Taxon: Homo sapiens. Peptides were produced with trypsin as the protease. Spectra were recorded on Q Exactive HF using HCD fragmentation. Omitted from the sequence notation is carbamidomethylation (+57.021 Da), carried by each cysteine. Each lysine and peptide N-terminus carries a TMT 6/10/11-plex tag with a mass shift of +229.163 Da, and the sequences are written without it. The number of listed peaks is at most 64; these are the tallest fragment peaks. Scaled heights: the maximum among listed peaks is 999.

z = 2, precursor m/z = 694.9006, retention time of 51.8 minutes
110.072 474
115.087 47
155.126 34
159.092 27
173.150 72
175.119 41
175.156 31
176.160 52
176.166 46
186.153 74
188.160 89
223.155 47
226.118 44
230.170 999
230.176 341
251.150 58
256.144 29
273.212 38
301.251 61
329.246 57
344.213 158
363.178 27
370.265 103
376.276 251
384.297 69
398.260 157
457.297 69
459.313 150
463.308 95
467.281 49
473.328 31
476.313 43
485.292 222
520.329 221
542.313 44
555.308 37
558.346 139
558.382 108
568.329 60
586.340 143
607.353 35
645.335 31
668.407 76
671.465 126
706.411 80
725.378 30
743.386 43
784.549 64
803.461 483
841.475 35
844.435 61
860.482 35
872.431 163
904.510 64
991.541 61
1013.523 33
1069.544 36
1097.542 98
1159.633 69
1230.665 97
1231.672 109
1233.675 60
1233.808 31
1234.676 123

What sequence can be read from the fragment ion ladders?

Charge 2+ and m/z 694.9006 put the neutral mass of the precursor at 1387.787 Da.

y series from the C-terminal end, starting value H2O + H+ (19.018):
y1 376.276: +357.258 = K(+229.16)
y2 463.308: +87.032 = S
y3 520.329: +57.021 = G
y4 706.411: +186.082 = W
y5 803.461: +97.050 = P
y6 904.510: +101.049 = T
y7 991.541: +87.031 = S
Going from the last y ion to the whole peptide (MH+): 397.25 = a gap that could be A + P, after taking off the terminal +229.16

From a start of one proton (1.007), the b ions read from the N-terminal end:
b2 398.260: +397.253 = a gap that could be A + P, after taking off the terminal +229.16
b3 485.292: +87.032 = S
b4 586.340: +101.048 = T
b ion 1013.523: +427.183 = a gap, not read here
End of the b ladder to MH+ - H2O: 357.26 = K(+229.16)

The steps fix <397.253>STPWGSK, where a mass stands for residues that they leave open.

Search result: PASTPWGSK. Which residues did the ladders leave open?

397.253 = [TMT6plex]-PA (calculated 397.253)
The whole peptide comes to 1387.787 Da, against 1387.787 measured.

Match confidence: confident, 99%
Peak labels: 376.276: y1 | 463.308: y2 | 520.329: y3 | 706.411: y4 | 803.461: y5 | 904.510: y6 | 991.541: y7 | 398.260: b2 | 485.292: b3 | 586.340: b4 | 1013.523: b8 | 467.281: b3-H2O | 568.329: b4-H2O | 370.265: a2 | 457.297: a3 | 558.346: a4 | 159.092: imm. W | 230.170: whole tag